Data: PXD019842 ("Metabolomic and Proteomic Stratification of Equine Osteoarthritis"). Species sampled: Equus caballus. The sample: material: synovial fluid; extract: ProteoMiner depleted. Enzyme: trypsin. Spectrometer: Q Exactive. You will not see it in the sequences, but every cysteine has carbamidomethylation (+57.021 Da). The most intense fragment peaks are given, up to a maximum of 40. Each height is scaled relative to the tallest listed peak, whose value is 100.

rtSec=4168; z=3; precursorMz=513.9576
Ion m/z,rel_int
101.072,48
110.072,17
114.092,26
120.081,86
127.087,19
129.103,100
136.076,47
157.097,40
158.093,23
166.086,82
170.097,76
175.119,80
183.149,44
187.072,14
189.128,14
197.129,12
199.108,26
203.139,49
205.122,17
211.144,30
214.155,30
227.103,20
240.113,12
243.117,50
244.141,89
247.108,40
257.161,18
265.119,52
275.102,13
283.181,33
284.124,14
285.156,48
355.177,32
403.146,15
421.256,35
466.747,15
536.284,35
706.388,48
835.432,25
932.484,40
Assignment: GVQIPLPEGIDFVR
Est. probability: 0.99
Mods: none
Formula: C71H114N18O20
Monoisotopic mass: 1538.8457 Da
Bond coverage: 8 of 13
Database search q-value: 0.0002
From protein: Phospholipid transfer protein (PLTP, F7CR03)
Protein positions: 484-497
Taxon: Equus caballus
Precursor neutral mass: 1538.851 Da
Order not shown by the fragments: G1-V2, I4-L6, G9-I10, F12-V13
Identified fragments:
  175.119 y1
  421.256 y3
  536.284 y4
  706.388 y6
  835.432 y7
  932.484 y8
  466.747 y8^2+
  157.097 b2
  285.156 b3
  158.093 y1-NH3
  129.103 a2
  257.161 a3
  284.124 internal PEG
  101.072 Imm-Q
  120.081 Imm-F